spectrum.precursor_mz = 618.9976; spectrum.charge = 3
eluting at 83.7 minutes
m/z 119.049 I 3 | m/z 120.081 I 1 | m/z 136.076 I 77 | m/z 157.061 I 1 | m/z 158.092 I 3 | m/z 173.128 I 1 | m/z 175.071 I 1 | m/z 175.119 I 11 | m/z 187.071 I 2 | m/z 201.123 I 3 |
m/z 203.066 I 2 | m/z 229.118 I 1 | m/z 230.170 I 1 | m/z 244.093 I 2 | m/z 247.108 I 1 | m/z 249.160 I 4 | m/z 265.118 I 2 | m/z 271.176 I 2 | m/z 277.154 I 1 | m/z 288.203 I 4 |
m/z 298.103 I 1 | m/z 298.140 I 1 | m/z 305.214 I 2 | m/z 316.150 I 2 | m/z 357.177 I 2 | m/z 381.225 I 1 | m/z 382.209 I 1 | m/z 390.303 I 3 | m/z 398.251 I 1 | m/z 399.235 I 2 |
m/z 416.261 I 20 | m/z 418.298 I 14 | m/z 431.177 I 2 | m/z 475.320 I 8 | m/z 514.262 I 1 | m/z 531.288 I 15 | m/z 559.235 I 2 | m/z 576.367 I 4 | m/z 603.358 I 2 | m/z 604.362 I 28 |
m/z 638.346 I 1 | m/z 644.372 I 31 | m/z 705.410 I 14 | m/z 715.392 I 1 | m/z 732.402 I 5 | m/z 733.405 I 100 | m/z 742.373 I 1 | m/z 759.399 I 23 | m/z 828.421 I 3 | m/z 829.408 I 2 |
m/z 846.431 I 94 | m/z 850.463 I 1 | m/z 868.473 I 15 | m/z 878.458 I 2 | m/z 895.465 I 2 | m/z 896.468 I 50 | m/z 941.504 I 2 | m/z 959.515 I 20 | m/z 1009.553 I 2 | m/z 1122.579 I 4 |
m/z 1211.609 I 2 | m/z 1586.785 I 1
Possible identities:
- [+304.2071]-IGEEYISDLDQLR, 99%
Explained intensity: 96% | Bonds covered: 12 of 12 | Stretches of unproven order: none
Fragment ions: 136.08 = imm Y | 158.09 = y1-NH3 | 173.13 = IS-CO internal | 175.07 = SD-CO internal | 175.12 = y1 | 187.07 = GE internal | 201.12 = IS internal | 203.07 = SD internal | 229.12 = DL internal | 244.09 = DQ internal | 249.16 = YI-CO internal | 271.18 = y2-NH3 | 277.15 = YI internal | 288.20 = y2 | 298.14 = ISD-H2O internal | 305.21 = intact tag | 316.15 = ISD internal | 357.18 = LDQ internal | 390.30 = a1 | 398.25 = y3-H2O | 399.24 = y3-NH3 | 416.26 = y3 | 418.30 = b1 | 431.18 = SDLD internal | 475.32 = b2 | 514.26 = y4-NH3 | 531.29 = y4 | 576.37 = a3 | 604.36 = b3 | 644.37 = y5 | 705.41 = a4 | 715.39 = b4-H2O | 733.41 = b4 | 742.37 = y6-NH3 | 759.40 = y6 | 828.42 = y7-H2O | 829.41 = y7-NH3 | 846.43 = y7 | 868.47 = a5 | 878.46 = b5-H2O | 896.47 = b5 | 941.50 = y8-H2O | 959.52 = y8 | 1009.55 = b6 | 1122.58 = y9 | 1211.61 = b8

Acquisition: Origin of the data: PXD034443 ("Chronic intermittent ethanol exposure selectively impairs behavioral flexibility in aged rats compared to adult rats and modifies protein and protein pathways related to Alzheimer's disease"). Sample species: Rattus norvegicus. Recorded for this sample: material: hippocampus; time: aged (70 weeks old at start); tmt mix: ethanol gavage and water gavage rats; fraction: 15. The digesting enzyme was trypsin. Instrument for these spectra: Q Exactive HF.